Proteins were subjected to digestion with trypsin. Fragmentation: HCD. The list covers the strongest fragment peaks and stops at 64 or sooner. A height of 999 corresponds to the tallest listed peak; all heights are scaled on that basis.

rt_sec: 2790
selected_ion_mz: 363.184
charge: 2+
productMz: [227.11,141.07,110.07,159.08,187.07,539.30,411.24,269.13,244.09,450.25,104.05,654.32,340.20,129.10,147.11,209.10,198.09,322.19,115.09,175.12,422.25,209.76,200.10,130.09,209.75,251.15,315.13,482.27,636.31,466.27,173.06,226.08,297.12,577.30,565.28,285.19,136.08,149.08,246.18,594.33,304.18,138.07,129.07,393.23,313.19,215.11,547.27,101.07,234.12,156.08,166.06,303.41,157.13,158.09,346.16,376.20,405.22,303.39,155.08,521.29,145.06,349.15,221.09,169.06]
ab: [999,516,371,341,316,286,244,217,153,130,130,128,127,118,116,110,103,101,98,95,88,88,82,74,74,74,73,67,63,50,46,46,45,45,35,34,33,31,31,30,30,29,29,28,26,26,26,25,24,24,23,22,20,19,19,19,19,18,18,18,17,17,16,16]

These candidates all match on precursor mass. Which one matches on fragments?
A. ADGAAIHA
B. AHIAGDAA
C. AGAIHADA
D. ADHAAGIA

Answer: A (ADGAAIHA).

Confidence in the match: near certain
Fragment annotation:
101.07 → internal GA-CO
110.07 → immonium H
129.07 → internal GA
145.06 → internal DG-CO
159.08 → a2
169.06 → b2-H2O
173.06 → internal DG
187.07 → b2
200.10 → internal GAA
209.10 → y2-H2O
226.08 → b3-H2O
227.11 → y2
244.09 → b3
251.15 → internal IH
297.12 → b4-H2O
313.19 → internal GAAI
315.13 → b4
322.19 → y3-H2O
340.20 → y3
393.23 → y4-H2O
411.24 → y4
482.27 → y5
539.30 → y6
636.31 → b7
654.32 → y7